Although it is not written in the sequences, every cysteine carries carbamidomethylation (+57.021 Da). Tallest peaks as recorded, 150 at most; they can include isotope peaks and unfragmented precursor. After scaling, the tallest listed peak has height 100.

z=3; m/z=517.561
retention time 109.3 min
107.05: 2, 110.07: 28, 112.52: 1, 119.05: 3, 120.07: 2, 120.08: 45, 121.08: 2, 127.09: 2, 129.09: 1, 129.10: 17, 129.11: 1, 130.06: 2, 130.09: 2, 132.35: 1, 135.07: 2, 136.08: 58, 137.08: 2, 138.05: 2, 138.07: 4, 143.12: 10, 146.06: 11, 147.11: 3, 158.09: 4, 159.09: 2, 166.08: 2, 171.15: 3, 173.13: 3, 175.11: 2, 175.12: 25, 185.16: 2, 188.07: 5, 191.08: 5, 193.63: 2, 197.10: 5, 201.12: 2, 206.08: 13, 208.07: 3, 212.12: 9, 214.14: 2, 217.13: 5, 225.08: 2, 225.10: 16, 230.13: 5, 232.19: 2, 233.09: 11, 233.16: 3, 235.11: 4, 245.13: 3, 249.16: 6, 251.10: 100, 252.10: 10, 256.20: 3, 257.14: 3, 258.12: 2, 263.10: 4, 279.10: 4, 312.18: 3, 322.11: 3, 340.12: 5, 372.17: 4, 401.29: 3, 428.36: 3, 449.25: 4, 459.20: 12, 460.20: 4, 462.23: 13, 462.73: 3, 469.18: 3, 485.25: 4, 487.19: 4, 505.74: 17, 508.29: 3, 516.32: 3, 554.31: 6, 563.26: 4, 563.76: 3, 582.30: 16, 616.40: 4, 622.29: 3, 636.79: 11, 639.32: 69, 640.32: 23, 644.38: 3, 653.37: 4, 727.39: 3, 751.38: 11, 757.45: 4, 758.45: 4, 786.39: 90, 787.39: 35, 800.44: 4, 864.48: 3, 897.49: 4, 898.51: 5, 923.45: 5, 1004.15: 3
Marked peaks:
immonium H: 110.07
immonium F: 120.08
immonium F isotope: 121.08
immonium Y: 136.08
immonium Y isotope: 137.08
y1-NH3: 158.09
y1: 175.12
int SH-CO: 197.10
int PF-CO: 217.13
int SH: 225.10
int FD-CO: 235.11
int PF: 245.13
a2: 251.10
a2 isotope: 252.10
int FD: 263.10
b2: 279.10
int DSH-H2O: 322.11
int DSH: 340.12
int SHF: 372.17
y7++: 462.23
y7++ isotope: 462.73
y3: 485.25
int FDSH: 487.19
y8++: 505.74
y9++: 563.26
y9++ isotope: 563.76
y4: 582.30
y5-NH3: 622.29
y10++: 636.79
y5: 639.32
y5 isotope: 640.32
y6: 786.39
y6 isotope: 787.39
y7: 923.45
Proposed peptides: {"DYFDSHFGPFYR": 0.99}
PTMs: none
Intensity explained: 71%
Cleavages seen: 9 of 11
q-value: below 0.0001

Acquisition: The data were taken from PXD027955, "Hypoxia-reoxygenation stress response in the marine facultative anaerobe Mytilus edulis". Taxon: Mytilus edulis. Experimental condition: material: digestive gland mitochondria; extract: phosphoprotein enrichment; treatment: normoxic control. Digested with trypsin. Mass spectrometer used: Q Exactive.